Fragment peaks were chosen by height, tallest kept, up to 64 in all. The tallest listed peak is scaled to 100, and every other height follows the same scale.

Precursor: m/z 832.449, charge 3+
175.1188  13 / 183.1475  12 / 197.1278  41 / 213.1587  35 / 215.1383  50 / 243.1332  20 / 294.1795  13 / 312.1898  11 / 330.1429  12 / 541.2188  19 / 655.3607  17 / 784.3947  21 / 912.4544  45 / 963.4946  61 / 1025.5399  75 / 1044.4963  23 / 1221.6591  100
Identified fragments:
175.1188 y1
655.3607 y5
784.3947 y6
912.4544 y7
1025.5399 y8
1221.6591 y10
213.1587 b2
963.4946 b8
197.1278 int. PV
215.1383 int. LT
294.1795 int. PLT-H2O
312.1898 int. PLT
Potential peptides:
1) VLLQM(ox)TNFPLTPVLQEFFSVR	90%
Modifications: oxidation on M5; Elemental formula: C117H183N27O31S; Theoretical neutral mass: 2494.3294 Da; Explained intensity: 85%; Bond coverage: 8 of 20; Source protein: Importin beta-like protein KAP122 (KAP122, P32767); Residues: 407-427; Measured neutral mass: 2494.325 Da; Stretches of unproven order: V1-L2, L3-F8, P9-T11, P12-V13, F17-V20

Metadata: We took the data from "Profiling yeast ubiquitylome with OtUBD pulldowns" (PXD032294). Organism(s): Saccharomyces cerevisiae. Recorded for this sample: material: whole cell lysate, affinity pulldown eluate; medium: YPD; time: mid-exponential phase. The peptides result from digestion with trypsin. What were the spectra measured on? Q Exactive.